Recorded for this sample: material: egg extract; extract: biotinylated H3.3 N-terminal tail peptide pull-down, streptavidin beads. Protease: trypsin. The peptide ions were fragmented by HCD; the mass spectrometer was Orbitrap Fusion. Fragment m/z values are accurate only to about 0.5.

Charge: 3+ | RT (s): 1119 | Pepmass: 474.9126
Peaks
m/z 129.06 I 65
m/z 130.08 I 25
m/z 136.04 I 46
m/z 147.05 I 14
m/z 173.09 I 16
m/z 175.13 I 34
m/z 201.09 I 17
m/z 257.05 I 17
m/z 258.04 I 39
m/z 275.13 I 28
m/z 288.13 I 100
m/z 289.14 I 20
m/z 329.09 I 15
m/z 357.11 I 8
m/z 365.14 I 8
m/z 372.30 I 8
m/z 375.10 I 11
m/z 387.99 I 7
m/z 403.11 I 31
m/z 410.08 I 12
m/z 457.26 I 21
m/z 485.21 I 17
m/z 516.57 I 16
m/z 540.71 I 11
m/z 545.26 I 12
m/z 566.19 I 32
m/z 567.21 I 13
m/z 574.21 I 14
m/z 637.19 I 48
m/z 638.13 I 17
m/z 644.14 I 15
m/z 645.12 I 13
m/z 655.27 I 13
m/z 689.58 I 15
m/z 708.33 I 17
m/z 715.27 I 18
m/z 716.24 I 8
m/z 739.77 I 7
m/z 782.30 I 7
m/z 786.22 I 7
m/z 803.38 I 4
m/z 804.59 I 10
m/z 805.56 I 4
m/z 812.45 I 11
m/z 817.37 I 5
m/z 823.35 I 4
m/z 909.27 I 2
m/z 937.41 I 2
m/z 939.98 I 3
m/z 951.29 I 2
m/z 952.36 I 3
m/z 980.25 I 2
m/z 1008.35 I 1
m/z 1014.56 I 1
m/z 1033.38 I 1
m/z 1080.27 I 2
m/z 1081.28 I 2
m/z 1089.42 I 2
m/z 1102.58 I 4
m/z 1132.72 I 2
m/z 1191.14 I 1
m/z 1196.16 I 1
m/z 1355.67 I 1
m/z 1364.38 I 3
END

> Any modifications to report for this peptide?
No reportable modification.

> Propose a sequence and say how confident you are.
VKETGEAAAYDIR, confident

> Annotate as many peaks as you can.
175.13 = y1+, 288.13 = y2+, 403.11 = y3+, 566.19 = y4+, 637.19 = y5+, 708.33 = y6+, 357.11 = b3+, 258.04 = b5++, 644.14 = b6+, 715.27 = b7+, 786.22 = b8+, 329.09 = a3+, 136.04 = immonium Y, 567.21 = y4+ M+1, 638.13 = y5+ M+1, 716.24 = b7+ M+1

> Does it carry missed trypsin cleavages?
n = 1; after K2.

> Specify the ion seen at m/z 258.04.
You are looking at b5++ at m/z 258.04, which corresponds to the first 5 residues (VKETG), charge 2+.

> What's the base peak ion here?
The peak at m/z 288.13 is assigned to y2+, which represents the last 2 residues (IR), charge 1+.